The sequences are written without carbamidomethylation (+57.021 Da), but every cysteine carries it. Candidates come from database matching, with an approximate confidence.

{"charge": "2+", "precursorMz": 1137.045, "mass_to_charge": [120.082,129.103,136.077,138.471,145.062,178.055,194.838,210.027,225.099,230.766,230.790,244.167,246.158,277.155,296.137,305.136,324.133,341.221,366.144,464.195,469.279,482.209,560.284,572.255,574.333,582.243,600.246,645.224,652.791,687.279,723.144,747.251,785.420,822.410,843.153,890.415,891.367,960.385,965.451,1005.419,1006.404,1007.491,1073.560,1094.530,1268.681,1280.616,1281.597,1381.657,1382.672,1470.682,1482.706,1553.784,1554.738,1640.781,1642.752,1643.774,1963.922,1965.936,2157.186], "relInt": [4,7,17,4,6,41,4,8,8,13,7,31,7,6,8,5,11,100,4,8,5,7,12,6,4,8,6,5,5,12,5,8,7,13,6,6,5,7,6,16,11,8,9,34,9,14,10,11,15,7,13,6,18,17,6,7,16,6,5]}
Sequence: METTHSFGNPSISVSTQQPPK (confidence 90%)
Calculated monoisotopic mass: 2272.0794 Da
Intensity explained: 33%
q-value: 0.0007
Protein: Lipoma-preferred partner (LPP, Q93052)
Location: 23-43
Species: Homo sapiens
Precursor neutral mass: 2272.075 Da
Order not fixed by the main ion series: M1-H5, F7-G8, P10-V14, S15-Q17, P20-K21
Explained peaks: 120.082 is imm. F; 129.103 is y1-H2O; 244.167 is y2; 341.221 is y3; 469.279 is y4; 572.255 is a5; 582.243 is b5-H2O; 600.246 is b5; 687.279 is b6; 785.420 is y7; 891.367 is b8; 1005.419 is b9; 1268.681 is y12; 1470.682 is b14-H2O

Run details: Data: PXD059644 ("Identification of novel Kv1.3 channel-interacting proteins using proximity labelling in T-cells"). Source species: Homo sapiens. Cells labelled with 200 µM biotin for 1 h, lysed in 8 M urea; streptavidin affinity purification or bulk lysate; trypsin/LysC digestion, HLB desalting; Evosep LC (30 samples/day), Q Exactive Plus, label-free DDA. Recorded for this sample: strain: Jurkat clone E6-1; material: cells; medium: RPMI-1640 with 10% FBS. Enzyme used for proteolysis: trypsin. Fragments with a clear isotope pattern were recalculated as singly charged ions.